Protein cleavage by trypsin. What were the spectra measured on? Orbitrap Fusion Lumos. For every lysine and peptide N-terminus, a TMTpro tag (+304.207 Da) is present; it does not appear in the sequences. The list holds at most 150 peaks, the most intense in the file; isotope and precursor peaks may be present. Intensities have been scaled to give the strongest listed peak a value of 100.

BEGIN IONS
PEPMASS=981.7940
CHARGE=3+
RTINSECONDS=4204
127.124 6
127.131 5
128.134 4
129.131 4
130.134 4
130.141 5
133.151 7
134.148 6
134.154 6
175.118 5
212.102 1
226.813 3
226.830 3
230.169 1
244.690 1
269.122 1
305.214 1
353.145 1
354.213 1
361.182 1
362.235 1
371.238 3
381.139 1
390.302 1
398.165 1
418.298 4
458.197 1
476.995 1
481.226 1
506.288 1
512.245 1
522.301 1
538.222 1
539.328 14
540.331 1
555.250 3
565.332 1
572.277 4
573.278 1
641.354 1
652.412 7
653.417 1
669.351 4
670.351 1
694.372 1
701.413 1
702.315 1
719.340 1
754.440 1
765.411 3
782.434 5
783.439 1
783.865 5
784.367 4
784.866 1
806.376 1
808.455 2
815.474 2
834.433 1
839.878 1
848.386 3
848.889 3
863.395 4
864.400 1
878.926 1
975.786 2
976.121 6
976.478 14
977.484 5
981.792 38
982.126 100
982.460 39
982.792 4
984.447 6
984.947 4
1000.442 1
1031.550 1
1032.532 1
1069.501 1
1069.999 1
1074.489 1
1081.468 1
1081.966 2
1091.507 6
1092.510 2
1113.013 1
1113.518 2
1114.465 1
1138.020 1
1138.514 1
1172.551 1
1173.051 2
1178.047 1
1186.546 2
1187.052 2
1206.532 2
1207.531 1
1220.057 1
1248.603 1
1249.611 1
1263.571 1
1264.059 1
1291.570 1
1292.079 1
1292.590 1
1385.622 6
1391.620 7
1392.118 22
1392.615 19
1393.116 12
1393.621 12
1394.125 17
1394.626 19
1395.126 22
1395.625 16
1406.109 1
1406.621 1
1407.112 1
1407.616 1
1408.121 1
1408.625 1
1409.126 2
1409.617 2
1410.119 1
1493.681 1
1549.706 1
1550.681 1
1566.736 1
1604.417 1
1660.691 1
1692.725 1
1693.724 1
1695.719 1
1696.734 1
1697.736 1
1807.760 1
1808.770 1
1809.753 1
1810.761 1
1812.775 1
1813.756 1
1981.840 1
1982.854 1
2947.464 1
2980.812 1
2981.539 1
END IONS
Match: GGSYIYSSEEGFRDDIGSFPNGER
Assignment confidence: confident
Formula: C122[13C]7H188N32[15N]2O45; Theoretical neutral mass: 2942.3643 Da; Mass error: -1.4 ppm; Matched intensity: 60%; Residues the ladder does not order: G2-S3, Y6-S7, S8-E9, G11-R13, P20-N21, G22-E23
Peak assignments:
175.118: y1
361.182: y3
572.277: y5
719.340: y6
806.376: y7
863.395: y8
976.478: y9
1091.507: y10
1206.532: y11
1566.736: y14
783.865: y14++
848.386: y15++
1081.468: y19++
1138.020: y20++
1291.570: y23++
362.235: b1
506.288: b3
669.351: b4
782.434: b5
1032.532: b7
1248.603: b9
984.447: b15++
1069.501: b17++
1113.013: b18++
1186.546: b19++
458.197: y4-NH3
555.250: y5-NH3
702.315: y6-NH3
1074.489: y10-NH3
1549.706: y14-NH3
839.878: y15-NH3++
1981.840: y18-NH3
641.354: a4
754.440: a5
975.786: prec-H2O+++
976.121: prec-NH3+++
981.792: prec+++
212.102: PN internal
269.122: PNG internal
398.165: PNGE internal
305.214: intact tag
127.124: reporter ion
127.131: reporter ion
128.134: reporter ion
129.131: reporter ion
130.134: reporter ion
130.141: reporter ion
133.151: reporter ion
134.148: reporter ion
134.154: reporter ion
573.278: y5 isotope
670.351: b4 isotope
783.439: b5 isotope
784.367: y14++ isotope
784.866: y14++ 2nd isotope
848.889: y15++ isotope
864.400: y8 isotope
977.484: y9 isotope
982.126: prec+++ isotope
982.460: prec+++ 2nd isotope
982.792: prec+++ 3rd isotope
984.947: b15++ isotope
1069.999: b17++ isotope
1081.966: y19++ isotope
1092.510: y10 isotope
1113.518: b18++ isotope
1138.514: y20++ isotope
1187.052: b19++ isotope
1207.531: y11 isotope
1249.611: b9 isotope
1292.079: y23++ isotope
1292.590: y23++ 2nd isotope
1982.854: y18-NH3 isotope